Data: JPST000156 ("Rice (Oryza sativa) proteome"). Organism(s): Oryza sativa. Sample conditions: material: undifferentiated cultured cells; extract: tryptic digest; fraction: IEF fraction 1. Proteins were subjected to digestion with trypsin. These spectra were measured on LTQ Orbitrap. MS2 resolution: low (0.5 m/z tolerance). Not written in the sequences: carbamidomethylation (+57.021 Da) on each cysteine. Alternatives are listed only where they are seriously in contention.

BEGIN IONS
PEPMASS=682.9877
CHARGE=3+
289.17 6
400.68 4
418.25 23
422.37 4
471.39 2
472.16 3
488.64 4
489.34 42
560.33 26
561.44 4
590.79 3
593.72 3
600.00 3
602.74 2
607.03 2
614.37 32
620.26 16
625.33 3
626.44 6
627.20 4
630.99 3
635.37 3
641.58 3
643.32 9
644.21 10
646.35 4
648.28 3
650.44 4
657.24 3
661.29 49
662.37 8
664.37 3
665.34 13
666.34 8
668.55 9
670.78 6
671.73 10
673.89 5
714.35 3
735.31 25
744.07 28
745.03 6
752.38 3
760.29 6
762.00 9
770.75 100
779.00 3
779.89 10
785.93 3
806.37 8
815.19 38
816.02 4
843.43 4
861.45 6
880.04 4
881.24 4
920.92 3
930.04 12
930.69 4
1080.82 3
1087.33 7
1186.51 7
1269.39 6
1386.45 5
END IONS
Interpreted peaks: y2 +NR 289.17, y3 +E 418.25, y4 +A 489.34, y5 +A 560.33, y6 +T 661.29, y8 +TV 861.45, y11²⁺ +DEV 602.74, y14²⁺ +VAE 752.38, y18²⁺ 930.04, b7 643.32, b8 +A 714.35, b11 +EDE 1087.33, b12 +V 1186.51, b16²⁺ 779.89, b17²⁺ +A 815.19, b18²⁺ +E 880.04, b7-H2O 625.33, b13-H2O²⁺ 635.37, b15-H2O²⁺ 735.31, b16-H2O²⁺ 770.75, b17-H2O²⁺ 806.37, b13²⁺ or y6-NH3 644.21, y5 iso1 561.44, y6 iso1 662.37
Assignment: TSPNGSVAEDEVTVTAAENR, 99%
Theoretical neutral mass: 2045.9502 Da | Matched intensity: 62% | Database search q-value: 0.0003 | Source protein: Os01g0698000 protein (Os01g0698000, Q8LJ05) | Position in protein: 82-101